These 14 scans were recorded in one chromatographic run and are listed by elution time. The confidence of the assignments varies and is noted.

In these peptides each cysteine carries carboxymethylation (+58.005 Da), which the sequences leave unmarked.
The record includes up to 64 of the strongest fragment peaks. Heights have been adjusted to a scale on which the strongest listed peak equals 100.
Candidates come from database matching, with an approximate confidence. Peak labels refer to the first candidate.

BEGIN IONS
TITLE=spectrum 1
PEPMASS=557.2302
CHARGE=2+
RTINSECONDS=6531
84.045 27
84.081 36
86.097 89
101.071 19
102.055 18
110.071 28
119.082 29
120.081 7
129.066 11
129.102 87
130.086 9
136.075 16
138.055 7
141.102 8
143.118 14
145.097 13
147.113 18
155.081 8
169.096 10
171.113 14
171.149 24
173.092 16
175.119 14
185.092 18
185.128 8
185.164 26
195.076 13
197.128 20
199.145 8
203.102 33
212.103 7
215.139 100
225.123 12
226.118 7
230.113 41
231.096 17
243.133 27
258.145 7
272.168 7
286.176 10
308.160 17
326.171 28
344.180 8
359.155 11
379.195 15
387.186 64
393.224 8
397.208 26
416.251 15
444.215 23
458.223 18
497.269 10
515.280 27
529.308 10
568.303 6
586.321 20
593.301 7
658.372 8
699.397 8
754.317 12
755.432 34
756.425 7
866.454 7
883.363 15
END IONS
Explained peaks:
ion	m/z
y1 +R	175.119
y3 +AF	393.224
y5 +AE	593.301
y6 +C	754.317
y7 +E	883.363
b2 +TE	231.096
a2	203.102
imm. E-H2O	84.045
imm. E	102.055
imm. F	120.081
Sequence: TEECAEAFR - medium

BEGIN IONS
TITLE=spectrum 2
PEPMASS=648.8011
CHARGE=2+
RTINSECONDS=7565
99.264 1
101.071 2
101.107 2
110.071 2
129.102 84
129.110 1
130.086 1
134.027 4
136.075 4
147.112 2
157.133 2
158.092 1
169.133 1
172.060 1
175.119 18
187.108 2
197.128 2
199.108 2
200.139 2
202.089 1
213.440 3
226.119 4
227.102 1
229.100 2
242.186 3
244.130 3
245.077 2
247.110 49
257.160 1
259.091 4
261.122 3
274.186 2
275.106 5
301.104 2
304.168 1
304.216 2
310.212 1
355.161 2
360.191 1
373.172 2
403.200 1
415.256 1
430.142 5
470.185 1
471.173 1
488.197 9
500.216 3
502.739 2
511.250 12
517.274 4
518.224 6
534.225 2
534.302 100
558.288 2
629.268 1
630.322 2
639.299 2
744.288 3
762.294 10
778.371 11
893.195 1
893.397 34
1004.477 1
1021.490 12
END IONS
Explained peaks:
ion	m/z
y1 +R	175.119
y2 +V	274.186
y4 +PY	534.302
y6 +ED	778.371
y7 +D	893.397
y8 +K	1021.490
y8++	511.250
b2 +CL	275.106
b3 +K	403.200
b4 +D	518.224
b6 +ED	762.294
y1-NH3	158.092
y2-NH3	257.160
y4-NH3	517.274
y8-NH3++	502.739
b4-H2O	500.216
b6-H2O	744.288
a1	134.027
a2	247.110
parent-H2O++	639.299
int. LK	242.186
int. KD	244.130
int. DE	245.077
int. PY	261.122
int. KDE-H2O	355.161
int. PYV	360.191
int. KDE	373.172
int. KDED	488.197
imm. K	101.107
imm. Y	136.075
Sequence: CLKDEDPYVR picked at isotope +1 - high

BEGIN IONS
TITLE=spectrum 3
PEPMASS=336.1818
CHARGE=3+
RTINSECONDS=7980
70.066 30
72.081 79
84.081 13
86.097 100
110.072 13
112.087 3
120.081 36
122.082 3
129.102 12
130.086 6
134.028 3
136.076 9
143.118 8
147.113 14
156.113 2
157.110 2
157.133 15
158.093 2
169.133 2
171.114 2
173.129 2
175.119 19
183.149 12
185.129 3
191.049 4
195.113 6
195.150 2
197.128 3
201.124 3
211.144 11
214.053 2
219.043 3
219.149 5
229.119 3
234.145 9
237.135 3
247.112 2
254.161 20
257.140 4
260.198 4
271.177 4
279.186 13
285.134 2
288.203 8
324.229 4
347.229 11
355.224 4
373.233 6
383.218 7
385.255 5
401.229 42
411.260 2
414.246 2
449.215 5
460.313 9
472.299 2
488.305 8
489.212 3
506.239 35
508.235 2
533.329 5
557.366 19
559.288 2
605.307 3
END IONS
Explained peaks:
ion	m/z
y1 +R	175.119
y2 +L	288.203
y3 +C	449.215
y4 +G	506.239
y5 +V	605.307
b2 +RP	254.161
b3 +F	401.229
y1-H2O	157.110
y1-NH3	158.093
y2-NH3	271.177
y4-NH3	489.212
b2-NH3	237.135
b3-H2O	383.218
a3	373.233
int. GC-CO	191.049
int. GC	219.043
imm. P	70.066
imm. V	72.081
imm. L/I	86.097
imm. R-NH3	112.087
imm. F	120.081
Sequence: RPFVGCLR picked at isotope +1 - high

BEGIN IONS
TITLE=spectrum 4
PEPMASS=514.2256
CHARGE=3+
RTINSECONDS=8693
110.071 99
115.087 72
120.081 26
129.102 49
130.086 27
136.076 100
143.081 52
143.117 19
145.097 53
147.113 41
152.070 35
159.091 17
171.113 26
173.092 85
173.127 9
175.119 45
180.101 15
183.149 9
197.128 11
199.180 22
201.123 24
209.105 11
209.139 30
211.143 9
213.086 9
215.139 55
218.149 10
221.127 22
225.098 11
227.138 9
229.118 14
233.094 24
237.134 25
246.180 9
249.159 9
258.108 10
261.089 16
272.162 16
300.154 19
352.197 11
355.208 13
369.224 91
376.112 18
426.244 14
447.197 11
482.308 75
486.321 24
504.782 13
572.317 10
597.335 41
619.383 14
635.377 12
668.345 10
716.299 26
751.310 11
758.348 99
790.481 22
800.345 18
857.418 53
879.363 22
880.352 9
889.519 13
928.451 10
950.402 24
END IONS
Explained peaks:
ion	m/z
y1 +K	147.113
y2 +A	218.149
y3 +H	355.208
y4 +A	426.244
y6 +CE	716.299
y7 +Y	879.363
y8 +A	950.402
b2 +AA	143.081
y1-H2O	129.102
y1-NH3	130.086
y2-NH3	201.123
a2	115.087
int. AAD	258.108
int. ADL	300.154
imm. H	110.071
imm. Y	136.076
Sequence: AAADLM[Oxidation]AYCEAHAK picked at isotope +2 - high

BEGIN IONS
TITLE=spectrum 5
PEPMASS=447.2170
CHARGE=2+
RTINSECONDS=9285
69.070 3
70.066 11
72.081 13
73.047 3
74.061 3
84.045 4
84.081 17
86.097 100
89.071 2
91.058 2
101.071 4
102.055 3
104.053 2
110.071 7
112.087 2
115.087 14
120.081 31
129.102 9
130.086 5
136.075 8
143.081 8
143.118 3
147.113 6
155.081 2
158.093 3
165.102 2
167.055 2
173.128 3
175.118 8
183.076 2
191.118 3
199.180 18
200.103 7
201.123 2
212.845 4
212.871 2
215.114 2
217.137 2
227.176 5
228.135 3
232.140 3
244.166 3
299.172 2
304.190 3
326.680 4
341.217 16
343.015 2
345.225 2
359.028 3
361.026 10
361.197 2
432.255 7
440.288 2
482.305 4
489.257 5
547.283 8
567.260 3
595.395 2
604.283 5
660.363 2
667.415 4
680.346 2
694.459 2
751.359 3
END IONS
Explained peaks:
ion	m/z
y1 +R	175.118
y2 +W	361.197
y3 +Q	489.257
y4 +D	604.283
b2 +AA	143.081
y1-NH3	158.093
a2	115.087
imm. Q-NH3	84.045
imm. Q	101.071
imm. R-NH3	112.087
imm. F	120.081
Sequence: AAFDQWR - medium

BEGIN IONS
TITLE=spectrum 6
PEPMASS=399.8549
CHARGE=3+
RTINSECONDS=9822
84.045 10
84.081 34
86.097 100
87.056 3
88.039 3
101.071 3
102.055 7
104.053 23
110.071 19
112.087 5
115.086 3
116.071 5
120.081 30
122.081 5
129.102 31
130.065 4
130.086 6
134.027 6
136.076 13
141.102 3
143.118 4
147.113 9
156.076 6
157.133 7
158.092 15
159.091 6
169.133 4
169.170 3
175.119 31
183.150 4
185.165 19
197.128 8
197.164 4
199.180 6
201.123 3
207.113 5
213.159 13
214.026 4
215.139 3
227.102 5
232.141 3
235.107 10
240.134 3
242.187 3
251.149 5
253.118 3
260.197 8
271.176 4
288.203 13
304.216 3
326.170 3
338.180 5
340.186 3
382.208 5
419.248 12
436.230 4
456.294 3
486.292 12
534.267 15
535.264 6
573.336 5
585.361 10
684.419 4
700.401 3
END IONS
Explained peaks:
ion	m/z
y1 +R	175.119
y2 +L	288.203
y3 +M	419.248
y4 +D	534.267
b2 +LK	242.187
y1-NH3	158.092
y2-NH3	271.176
imm. E-H2O	84.045
imm. K-NH3	84.081
imm. L/I	86.097
imm. D	88.039
imm. E	102.055
imm. M	104.053
imm. R-NH3	112.087
Sequence: LKECMDMLR picked at isotope +1 - high

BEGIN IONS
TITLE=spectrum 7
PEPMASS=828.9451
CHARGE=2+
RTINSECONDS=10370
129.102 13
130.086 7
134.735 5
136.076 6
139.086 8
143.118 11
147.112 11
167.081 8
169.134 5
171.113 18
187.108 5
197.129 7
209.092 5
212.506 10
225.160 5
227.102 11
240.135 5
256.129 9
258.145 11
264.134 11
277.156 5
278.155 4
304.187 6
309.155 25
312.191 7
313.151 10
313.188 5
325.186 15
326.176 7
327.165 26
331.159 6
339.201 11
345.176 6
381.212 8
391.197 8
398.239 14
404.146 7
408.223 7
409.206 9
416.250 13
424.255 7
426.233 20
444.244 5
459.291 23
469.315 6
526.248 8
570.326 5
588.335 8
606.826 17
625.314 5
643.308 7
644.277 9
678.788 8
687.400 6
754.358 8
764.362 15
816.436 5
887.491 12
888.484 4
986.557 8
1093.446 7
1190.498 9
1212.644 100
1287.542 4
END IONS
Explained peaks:
ion	m/z
y1 +K	147.112
y4 +PSK	459.291
y5 +E	588.335
y6 +V	687.400
y9 +VAE	986.557
y11 +PE	1212.644
y11++	606.826
b2 +GL	171.113
b3 +S	258.145
b4 +S	345.176
b5 +V	444.244
y1-H2O	129.102
y1-NH3	130.086
y5-H2O	570.326
b3-H2O	240.135
b4-H2O	327.165
b5-H2O	426.233
a2	143.118
a5	416.250
int. VP-CO	169.134
int. SV	187.108
int. VP	197.129
int. PE-H2O	209.092
int. PE	227.102
int. PSK	313.188
int. PEVAE	526.248
int. PEVAEV	625.314
Sequence: GLSSVPEVAEVEPSKK picked at isotope +1 - high

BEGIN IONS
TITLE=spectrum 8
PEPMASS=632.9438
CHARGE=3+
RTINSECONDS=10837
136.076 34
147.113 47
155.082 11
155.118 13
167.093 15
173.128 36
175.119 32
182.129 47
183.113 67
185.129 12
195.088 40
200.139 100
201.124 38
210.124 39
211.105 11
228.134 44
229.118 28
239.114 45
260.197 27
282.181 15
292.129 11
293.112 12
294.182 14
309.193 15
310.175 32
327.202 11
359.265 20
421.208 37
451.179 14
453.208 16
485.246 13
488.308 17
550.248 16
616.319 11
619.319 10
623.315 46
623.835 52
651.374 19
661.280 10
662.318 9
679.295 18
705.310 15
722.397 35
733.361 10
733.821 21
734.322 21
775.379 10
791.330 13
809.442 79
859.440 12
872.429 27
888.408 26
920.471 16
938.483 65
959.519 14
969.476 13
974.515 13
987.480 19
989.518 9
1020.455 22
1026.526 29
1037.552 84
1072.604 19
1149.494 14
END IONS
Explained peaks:
ion	m/z
y1 +R	175.119
y3 +YD	453.208
y5 +GI	623.315
y7 +HV	859.440
y8 +C	1020.455
y9 +E	1149.494
y11++ +PY	705.310
y12++ +G	733.821
y13++ +N[Deamidated]	791.330
b2 +IS	201.124
b2-H2O	183.113
a2	173.128
imm. Y	136.076
y12++ iso1	734.322
Sequence: ISDN[Deamidated]GPYECHVGIYDR - fairly high

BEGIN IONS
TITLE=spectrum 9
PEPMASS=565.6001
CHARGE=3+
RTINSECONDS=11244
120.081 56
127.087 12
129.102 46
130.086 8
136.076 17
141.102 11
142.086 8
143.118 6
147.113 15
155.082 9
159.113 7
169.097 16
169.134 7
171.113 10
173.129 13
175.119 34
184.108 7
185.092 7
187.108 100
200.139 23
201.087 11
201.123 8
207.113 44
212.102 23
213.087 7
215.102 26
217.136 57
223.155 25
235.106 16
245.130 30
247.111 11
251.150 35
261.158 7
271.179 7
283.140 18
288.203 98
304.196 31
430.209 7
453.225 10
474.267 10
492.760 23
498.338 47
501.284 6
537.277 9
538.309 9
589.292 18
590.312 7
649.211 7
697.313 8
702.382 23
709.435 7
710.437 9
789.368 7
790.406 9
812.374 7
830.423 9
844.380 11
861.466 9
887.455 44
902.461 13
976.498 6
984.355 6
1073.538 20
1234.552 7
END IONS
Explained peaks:
ion	m/z
y1 +K	147.113
y5	590.312
y8 +ASL	861.466
y9 +D	976.498
y10 +P	1073.538
y10++	537.277
y11 +C	1234.552
y14++ +VMI	789.368
b2 +DV	215.102
y1-H2O	129.102
y1-NH3	130.086
a2	187.108
Sequence: DVMICPDASLEDAKK picked at isotope +2 - fairly high

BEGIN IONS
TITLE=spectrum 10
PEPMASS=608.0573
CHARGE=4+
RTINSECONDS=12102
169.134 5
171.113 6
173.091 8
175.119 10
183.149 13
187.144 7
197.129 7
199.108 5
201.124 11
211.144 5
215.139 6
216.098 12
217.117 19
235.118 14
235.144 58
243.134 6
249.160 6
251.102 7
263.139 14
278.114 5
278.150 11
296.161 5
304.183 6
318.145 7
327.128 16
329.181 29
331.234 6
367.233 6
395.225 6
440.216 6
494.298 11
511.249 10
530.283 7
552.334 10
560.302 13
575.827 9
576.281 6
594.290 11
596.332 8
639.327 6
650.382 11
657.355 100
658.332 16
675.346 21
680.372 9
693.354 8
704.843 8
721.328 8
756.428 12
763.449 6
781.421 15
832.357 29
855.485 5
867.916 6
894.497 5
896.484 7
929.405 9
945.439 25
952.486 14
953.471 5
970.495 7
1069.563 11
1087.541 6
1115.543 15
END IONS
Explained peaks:
ion	m/z
y5	594.290
y7++ +WV	440.216
b2 +YV	263.139
b6	693.354
b16++	952.486
y5-H2O	576.281
b6-H2O	675.346
a2	235.144
Sequence: YVYGPLPHTFDKEWVAM[Oxidation]QTK picked at isotope +3 - low

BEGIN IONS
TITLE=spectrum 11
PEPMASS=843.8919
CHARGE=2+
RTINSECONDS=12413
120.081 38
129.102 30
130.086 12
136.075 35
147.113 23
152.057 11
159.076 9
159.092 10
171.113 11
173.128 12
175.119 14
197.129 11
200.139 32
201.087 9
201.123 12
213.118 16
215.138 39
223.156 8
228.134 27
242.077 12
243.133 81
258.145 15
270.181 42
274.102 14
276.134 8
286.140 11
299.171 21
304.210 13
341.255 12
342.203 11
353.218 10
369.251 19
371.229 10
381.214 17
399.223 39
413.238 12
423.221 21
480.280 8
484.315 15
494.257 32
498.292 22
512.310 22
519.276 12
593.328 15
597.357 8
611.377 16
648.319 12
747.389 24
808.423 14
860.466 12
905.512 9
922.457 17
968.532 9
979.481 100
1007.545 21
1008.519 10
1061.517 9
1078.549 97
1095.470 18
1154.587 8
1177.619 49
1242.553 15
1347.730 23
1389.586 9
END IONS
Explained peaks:
ion	m/z
y1 +K	147.113
y5	519.276
y6 +E	648.319
y7 +V	747.389
y8 +I	860.466
y9 +F	1007.545
y1-H2O	129.102
y1-NH3	130.086
b3-H2O	242.077
imm. F	120.081
Sequence: GDSADSFFIVESGEVK - fairly high

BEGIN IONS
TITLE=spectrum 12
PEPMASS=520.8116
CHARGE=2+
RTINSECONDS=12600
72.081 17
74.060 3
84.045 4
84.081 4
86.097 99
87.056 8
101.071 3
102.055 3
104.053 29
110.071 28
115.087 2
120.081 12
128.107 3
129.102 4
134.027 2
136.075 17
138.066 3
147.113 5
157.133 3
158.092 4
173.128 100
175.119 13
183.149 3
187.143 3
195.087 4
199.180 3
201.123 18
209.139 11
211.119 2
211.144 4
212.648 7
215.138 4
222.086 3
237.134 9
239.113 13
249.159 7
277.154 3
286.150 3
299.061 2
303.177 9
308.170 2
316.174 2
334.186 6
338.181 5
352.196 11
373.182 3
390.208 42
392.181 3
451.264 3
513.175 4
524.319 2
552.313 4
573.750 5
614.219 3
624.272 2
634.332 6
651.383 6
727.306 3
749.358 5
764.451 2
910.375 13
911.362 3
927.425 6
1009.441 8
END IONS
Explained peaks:
ion	m/z
y1 +K	147.113
b2 +HT	239.113
b3 +V	338.181
b4 +L	451.264
b6 +VT	651.383
y1-H2O	129.102
y4-NH3++	237.134
a2	211.119
imm. V	72.081
imm. T	74.060
imm. E-H2O	84.045
imm. K-NH3	84.081
imm. L/I	86.097
imm. E	102.055
imm. H	110.071
Sequence: HTVLVTELK picked at isotope +1 - low

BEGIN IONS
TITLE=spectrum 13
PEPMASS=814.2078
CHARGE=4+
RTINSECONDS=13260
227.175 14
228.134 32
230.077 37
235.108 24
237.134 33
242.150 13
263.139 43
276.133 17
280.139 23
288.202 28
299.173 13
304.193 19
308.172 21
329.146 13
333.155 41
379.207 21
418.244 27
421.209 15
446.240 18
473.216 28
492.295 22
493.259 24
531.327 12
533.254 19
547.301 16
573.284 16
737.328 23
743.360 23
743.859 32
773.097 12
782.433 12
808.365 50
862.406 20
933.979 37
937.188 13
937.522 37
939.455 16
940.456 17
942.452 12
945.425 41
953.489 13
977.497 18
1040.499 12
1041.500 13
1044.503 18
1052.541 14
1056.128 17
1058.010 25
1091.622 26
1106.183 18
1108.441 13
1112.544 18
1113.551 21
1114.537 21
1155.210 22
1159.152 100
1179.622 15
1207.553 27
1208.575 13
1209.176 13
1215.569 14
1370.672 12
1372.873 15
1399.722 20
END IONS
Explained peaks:
ion	m/z
y5	493.259
y7 +ED	737.328
y8 +A	808.365
y9 +H	945.425
y9++	473.216
y10 +V	1044.503
y22++	1159.152
y22+++	773.097
b3 +GAF	276.133
b4 +G	333.155
b5 +I	446.240
b10	937.522
b21++	1056.128
b23++ +VV	1155.210
a5	418.244
int. AAH	280.139
int. AHV	308.172
int. AAHV	379.207
Sequence: GAFGILAAHVPTLQVLRPGLVVVHAEDGTTSK - fairly high

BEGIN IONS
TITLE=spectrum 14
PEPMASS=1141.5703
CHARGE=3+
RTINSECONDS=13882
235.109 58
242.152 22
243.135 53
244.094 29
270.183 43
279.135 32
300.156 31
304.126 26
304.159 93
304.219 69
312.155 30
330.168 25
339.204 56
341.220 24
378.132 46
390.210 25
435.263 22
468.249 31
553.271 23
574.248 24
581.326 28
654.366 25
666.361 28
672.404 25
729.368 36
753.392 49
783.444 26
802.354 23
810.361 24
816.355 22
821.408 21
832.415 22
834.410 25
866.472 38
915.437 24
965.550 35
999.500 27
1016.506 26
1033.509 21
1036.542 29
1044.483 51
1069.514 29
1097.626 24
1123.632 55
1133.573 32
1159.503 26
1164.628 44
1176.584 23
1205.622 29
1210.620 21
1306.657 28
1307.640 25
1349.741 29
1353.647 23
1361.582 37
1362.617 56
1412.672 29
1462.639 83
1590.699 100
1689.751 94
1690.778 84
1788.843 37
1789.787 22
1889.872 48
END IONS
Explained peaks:
ion	m/z
y7	729.368
y9 +GE	915.437
y10 +E	1044.483
y11 +D	1159.503
y13 +TT	1361.582
y14 +T	1462.639
y15 +Q	1590.699
y16 +V	1689.751
y17 +V	1788.843
y18 +T	1889.872
b3 +GVI	270.183
y25-NH3++	1353.647
b5-H2O	468.249
b6-H2O	581.326
int. IES-H2O	312.155
int. IES	330.168
int. DDF	378.132
Sequence: GVIESIVTIEDDFITVVQTTTDEGESGSHSVR picked at isotope +2 - fairly high

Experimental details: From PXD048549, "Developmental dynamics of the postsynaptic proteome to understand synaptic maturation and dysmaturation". Species listed for the study: Callithrix jacchus and Mus musculus. Sample conditions: health: normal; time: adult; extract: postsynaptic density fraction. The enzyme used for digestion was trypsin. The peptide ions were fragmented by HCD; the mass spectrometer was Q Exactive HF-X.